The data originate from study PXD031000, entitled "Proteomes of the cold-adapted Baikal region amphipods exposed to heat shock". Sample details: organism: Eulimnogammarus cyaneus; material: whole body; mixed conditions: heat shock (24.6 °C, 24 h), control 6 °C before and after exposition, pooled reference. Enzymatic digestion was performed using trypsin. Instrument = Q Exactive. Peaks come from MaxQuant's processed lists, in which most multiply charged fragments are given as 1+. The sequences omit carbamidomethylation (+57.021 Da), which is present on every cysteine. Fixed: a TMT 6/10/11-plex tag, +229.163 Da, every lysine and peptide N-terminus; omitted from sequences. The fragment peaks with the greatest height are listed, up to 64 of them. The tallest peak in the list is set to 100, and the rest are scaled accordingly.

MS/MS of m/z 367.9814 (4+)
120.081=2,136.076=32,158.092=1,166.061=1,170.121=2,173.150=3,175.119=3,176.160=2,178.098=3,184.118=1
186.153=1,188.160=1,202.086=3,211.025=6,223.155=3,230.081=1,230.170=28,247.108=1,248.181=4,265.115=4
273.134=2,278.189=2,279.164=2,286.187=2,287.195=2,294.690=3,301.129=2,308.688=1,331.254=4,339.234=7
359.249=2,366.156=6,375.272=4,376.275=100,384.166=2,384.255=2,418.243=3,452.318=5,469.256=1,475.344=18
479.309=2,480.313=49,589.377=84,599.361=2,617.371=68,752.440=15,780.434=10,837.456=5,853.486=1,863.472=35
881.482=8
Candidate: HLHYTLVK
Match confidence: firm
Mods: only the fixed ones
Mass error: -0.2 ppm
Explained intensity: 85%
Bond coverage: 7 of 7
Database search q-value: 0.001
Order taken from the database: none
Peak identities:
120.081=2 "none",136.076=32 "imm(Y)",158.092=1 "none",166.061=1 "none",170.121=2 "none",173.150=3 "none",175.119=3 "none",176.160=2 "none",178.098=3 "none",184.118=1 "b1 2+"
186.153=1 "none",188.160=1 "none",202.086=3 "none",211.025=6 "none",223.155=3 "none",230.081=1 "none",230.170=28 "tag ion",247.108=1 "none",248.181=4 "none",265.115=4 "none"
273.134=2 "internal HY-CO",278.189=2 "none",279.164=2 "none",286.187=2 "none",287.195=2 "none",294.690=3 "none",301.129=2 "internal HY",308.688=1 "none",331.254=4 "none",339.234=7 "a1"
359.249=2 "y1-NH3",366.156=6 "none",375.272=4 "none",376.275=100 "y1",384.166=2 "none",384.255=2 "none",418.243=3 "none",452.318=5 "a2",469.256=1 "none",475.344=18 "y2"
479.309=2 "none",480.313=49 "b2",589.377=84 "a3",599.361=2 "b3-H2O",617.371=68 "b3",752.440=15 "a4",780.434=10 "b4",837.456=5 "none",853.486=1 "a5",863.472=35 "b5-H2O"
881.482=8 "b5"